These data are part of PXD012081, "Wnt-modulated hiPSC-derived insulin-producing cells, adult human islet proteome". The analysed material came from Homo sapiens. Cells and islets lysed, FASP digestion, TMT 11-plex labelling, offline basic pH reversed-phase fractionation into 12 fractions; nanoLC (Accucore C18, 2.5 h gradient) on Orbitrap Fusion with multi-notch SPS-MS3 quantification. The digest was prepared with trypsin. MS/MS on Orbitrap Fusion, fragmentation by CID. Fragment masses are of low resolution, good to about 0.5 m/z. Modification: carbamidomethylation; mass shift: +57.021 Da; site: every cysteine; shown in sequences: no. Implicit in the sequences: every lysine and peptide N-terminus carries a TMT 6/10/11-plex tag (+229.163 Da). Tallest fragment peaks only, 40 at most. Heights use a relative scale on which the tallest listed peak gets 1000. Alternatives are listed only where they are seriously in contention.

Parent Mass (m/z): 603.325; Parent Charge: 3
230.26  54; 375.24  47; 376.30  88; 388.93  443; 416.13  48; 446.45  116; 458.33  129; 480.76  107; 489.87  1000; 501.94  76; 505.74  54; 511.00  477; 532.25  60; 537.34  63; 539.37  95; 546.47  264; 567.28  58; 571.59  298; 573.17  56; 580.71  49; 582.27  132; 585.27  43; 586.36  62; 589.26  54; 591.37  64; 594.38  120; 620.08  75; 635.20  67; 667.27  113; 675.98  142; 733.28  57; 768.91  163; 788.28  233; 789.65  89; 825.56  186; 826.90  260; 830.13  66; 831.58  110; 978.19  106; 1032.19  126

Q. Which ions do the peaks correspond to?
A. [(388.93, "y4(2+)"), (446.45, "y5(2+) +D"), (511.00, "y6(2+) +E"), (675.98, "y9(2+) +QSD"), (733.28, "y10(2+) +D"), (458.33, "b2 +LD"), (586.36, "b3 +Q"), (788.28, "b5 +SD"), (1032.19, "b7 +ED"), (768.91, "b9(2+) +FK"), (667.27, "y9-NH3(2+) or y9-H2O(2+)")]

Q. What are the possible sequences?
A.
- LDQSDEDFKPR: 99%

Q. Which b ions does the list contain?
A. b2, b3, b5, b7 and b9.

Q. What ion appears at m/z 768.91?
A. At m/z 768.91 the ion is b9(2+), which denotes the first 9 residues (LDQSDEDFK), charge 2+.